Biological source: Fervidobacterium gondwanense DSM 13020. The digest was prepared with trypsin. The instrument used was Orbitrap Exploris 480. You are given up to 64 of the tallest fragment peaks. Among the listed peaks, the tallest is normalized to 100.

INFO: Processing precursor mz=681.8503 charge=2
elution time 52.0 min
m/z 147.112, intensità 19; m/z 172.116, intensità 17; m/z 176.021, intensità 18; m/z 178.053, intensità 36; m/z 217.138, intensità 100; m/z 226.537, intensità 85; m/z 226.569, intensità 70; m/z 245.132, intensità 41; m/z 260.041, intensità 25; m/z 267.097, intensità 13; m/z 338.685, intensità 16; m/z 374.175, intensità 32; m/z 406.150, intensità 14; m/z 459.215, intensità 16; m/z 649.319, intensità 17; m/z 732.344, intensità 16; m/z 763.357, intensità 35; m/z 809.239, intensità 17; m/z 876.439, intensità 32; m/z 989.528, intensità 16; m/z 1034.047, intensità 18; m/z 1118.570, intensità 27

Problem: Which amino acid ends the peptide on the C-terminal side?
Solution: K, lysine.

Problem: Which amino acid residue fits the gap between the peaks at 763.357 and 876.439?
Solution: Spacing 113.082 -> leucine or isoleucine (L/I), residue mass 113.084.

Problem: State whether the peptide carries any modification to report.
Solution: No, there is none to report.

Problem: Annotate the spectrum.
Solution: [(147.112, "y1"), (649.319, "y7"), (763.357, "y8"), (876.439, "y9"), (989.528, "y10"), (1118.570, "y11"), (245.132, "b2"), (374.175, "b3"), (217.138, "a2")]

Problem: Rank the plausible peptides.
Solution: MIELINSEGAGTK
Assignment confidence: 0.99

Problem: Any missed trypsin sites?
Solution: None present.

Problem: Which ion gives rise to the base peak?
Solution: m/z 217.138 = a2; the first 2 residues (MI), charge 1+, minus CO.